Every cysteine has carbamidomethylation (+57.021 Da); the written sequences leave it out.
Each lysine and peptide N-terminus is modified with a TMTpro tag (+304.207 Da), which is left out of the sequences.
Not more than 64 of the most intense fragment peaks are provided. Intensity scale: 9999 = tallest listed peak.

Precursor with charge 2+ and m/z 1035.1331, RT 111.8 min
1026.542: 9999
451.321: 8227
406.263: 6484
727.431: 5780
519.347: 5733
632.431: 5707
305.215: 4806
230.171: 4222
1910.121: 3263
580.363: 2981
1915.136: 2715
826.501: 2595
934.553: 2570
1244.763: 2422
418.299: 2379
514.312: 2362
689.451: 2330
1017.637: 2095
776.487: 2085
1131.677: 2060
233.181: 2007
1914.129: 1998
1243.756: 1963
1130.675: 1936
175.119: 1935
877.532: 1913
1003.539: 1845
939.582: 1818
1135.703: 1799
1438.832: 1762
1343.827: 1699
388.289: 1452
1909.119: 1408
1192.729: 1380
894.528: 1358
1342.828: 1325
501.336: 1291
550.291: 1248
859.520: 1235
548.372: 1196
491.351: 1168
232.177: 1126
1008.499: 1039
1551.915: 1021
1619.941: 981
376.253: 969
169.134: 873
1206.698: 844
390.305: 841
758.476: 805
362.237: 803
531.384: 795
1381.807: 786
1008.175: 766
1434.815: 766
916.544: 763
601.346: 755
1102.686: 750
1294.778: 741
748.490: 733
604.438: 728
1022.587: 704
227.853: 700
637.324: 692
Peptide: TILGSTGPVLVFEK, 99%
Formula: C84[13C]14H163N17[15N]4O26; Matched intensity: 56%; Cleavages seen: 12 of 13; Termini: one end was not made by the enzyme; Stretches of unproven order: P8-V9
Fragment ions:
1026.542: 9999 <n/a>
451.321: 8227 <y1>
406.263: 6484 <b1>
727.431: 5780 <y3>
519.347: 5733 <b2>
632.431: 5707 <b3>
305.215: 4806 <tag ion>
230.171: 4222 <n/a>
1910.121: 3263 <n/a>
580.363: 2981 <y2>
1915.136: 2715 <n/a>
826.501: 2595 <y4>
934.553: 2570 <b7>
1244.763: 2422 <b10 isotope>
418.299: 2379 <n/a>
514.312: 2362 <n/a>
689.451: 2330 <b4>
1017.637: 2095 <n/a>
776.487: 2085 <b5>
1131.677: 2060 <b9 isotope>
233.181: 2007 <n/a>
1914.129: 1998 <n/a>
1243.756: 1963 <b10>
1130.675: 1936 <b9>
175.119: 1935 <n/a>
877.532: 1913 <b6>
1003.539: 1845 <n/a>
939.582: 1818 <y5>
1135.703: 1799 <y7>
1438.832: 1762 <n/a>
1343.827: 1699 <b11 isotope>
388.289: 1452 <n/a>
1909.119: 1408 <n/a>
1192.729: 1380 <y8>
894.528: 1358 <n/a>
1342.828: 1325 <b11>
501.336: 1291 <b2-H2O>
550.291: 1248 <n/a>
859.520: 1235 <b6-H2O>
548.372: 1196 <n/a>
491.351: 1168 <a2>
232.177: 1126 <n/a>
1008.499: 1039 <n/a>
1551.915: 1021 <n/a>
1619.941: 981 <n/a>
376.253: 969 <n/a>
169.134: 873 <n/a>
1206.698: 844 <n/a>
390.305: 841 <n/a>
758.476: 805 <b5-H2O>
362.237: 803 <n/a>
531.384: 795 <n/a>
1381.807: 786 <n/a>
1008.175: 766 <n/a>
1434.815: 766 <n/a>
916.544: 763 <b7-H2O>
601.346: 755 <n/a>
1102.686: 750 <a9>
1294.778: 741 <n/a>
748.490: 733 <a5>
604.438: 728 <a3>
1022.587: 704 <n/a>
227.853: 700 <n/a>
637.324: 692 <n/a>

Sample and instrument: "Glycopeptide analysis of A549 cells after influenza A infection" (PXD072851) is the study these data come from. Conditions of this sample: organism: Homo sapiens; influenza A virus; strain: A549; material: cells; fraction: F13. Proteolysis was carried out with trypsin. The spectra were recorded with HCD fragmentation.